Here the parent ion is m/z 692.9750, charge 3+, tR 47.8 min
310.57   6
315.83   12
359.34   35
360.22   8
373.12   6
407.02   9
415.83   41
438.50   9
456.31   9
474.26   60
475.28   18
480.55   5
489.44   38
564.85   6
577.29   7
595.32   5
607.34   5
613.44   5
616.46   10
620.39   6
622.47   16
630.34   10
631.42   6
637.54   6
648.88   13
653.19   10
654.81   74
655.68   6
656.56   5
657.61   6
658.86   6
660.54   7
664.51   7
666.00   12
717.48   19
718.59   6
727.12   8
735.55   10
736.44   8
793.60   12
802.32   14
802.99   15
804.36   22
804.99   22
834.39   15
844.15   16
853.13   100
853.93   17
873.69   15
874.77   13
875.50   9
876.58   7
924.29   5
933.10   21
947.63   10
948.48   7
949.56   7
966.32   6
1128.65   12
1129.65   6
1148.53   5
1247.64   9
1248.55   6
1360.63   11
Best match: DPC(cam)PHQVDC(triox)FLSRPTEK
Estimated probability: 90%
Calculated monoisotopic mass: 2075.9041 Da | Error: -0.4 ppm | Matched intensity: 60% | Cleavages seen: 12 of 16 | Measured neutral mass: 2075.903 Da | Order taken from the database: Q6-V7, P14-K17
Fragment annotation:
310.57   6 "n/a"
315.83   12 "y5^2+"
359.34   35 "n/a"
360.22   8 "n/a"
373.12   6 "b3"
407.02   9 "n/a"
415.83   41 "y7^2+"
438.50   9 "n/a"
456.31   9 "y4-H2O"
474.26   60 "y4"
475.28   18 "n/a"
480.55   5 "n/a"
489.44   38 "y8^2+"
564.85   6 "y9^2+"
577.29   7 "n/a"
595.32   5 "n/a"
607.34   5 "b5"
613.44   5 "n/a"
616.46   10 "n/a"
620.39   6 "n/a"
622.47   16 "y10^2+"
630.34   10 "y5"
631.42   6 "n/a"
637.54   6 "n/a"
648.88   13 "n/a"
653.19   10 "n/a"
654.81   74 "y16^3+"
655.68   6 "n/a"
656.56   5 "n/a"
657.61   6 "n/a"
658.86   6 "n/a"
660.54   7 "n/a"
664.51   7 "n/a"
666.00   12 "n/a"
717.48   19 "y6"
718.59   6 "y6 M+1"
727.12   8 "y12-H2O^2+"
735.55   10 "n/a"
736.44   8 "n/a"
793.60   12 "b13-H2O^2+"
802.32   14 "b13^2+"
802.99   15 "n/a"
804.36   22 "y13^2+"
804.99   22 "n/a"
834.39   15 "b7"
844.15   16 "y14-H2O^2+"
853.13   100 "y14^2+"
853.93   17 "n/a"
873.69   15 "n/a"
874.77   13 "n/a"
875.50   9 "n/a"
876.58   7 "n/a"
924.29   5 "n/a"
933.10   21 "y15^2+"
947.63   10 "n/a"
948.48   7 "n/a"
949.56   7 "n/a"
966.32   6 "n/a"
1128.65   12 "y9"
1129.65   6 "y9 M+1"
1148.53   5 "n/a"
1247.64   9 "b10"
1248.55   6 "b10 M+1"
1360.63   11 "b11"

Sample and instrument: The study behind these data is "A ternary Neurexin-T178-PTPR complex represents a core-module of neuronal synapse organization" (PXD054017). The study covers Mus musculus and Rattus norvegicus. Sample details: material: brain membrane fraction; treatment: affinity purification with anti-XKR6; method: Orbitrap Elite, CID top10. Proteolysis: trypsin. Fragment masses are of low resolution, good to about 0.5 m/z.